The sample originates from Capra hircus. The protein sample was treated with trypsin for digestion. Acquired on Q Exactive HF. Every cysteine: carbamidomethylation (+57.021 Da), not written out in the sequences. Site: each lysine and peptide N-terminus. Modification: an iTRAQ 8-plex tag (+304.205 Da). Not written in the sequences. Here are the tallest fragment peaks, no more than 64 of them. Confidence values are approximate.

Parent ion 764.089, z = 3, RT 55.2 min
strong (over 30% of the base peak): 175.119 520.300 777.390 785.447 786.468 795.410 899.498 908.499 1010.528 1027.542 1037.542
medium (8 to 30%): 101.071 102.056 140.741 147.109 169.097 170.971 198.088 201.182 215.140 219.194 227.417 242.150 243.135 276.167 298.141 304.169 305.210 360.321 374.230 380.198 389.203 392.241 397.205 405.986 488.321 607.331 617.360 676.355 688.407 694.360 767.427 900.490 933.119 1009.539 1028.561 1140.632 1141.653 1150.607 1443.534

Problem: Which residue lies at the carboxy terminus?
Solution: Arginine, R.

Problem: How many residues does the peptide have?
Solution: The peptide is 18 residues long.

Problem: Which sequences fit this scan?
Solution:
1) SQSSTLELLQNPAEVLTR (prob. 99%)

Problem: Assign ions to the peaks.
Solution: 1037.542: b7+ | 785.447: y7+ | 795.410: b5+ | 777.390: b5-H2O+ | 899.498: y8+ | 1027.542: y9+ | 175.119: y1+ | 520.300: b2+ | 908.499: b6+ | 1010.528: y9-NH3+ | 676.355: b4-H2O+ | 298.141: int(PAE) | 694.360: b4+ | 1150.607: b8+ | 397.205: int(PAEV) | 607.331: b3+ | 488.321: y4+ | 1140.632: y10+ | 617.360: y5+ | 1009.539: y9-H2O+ | 392.241: b1+ | 688.407: y6+ | 389.203: int(SSTL) | 101.071: immonium Q | 169.097: int(PA) | 242.150: int(LQ) | 102.056: immonium E | 767.427: y7-H2O+ | 305.210: tag ion | 276.167: y2+ | 243.135: int(LE) | 215.140: int(TL)

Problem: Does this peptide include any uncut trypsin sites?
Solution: No missed sites.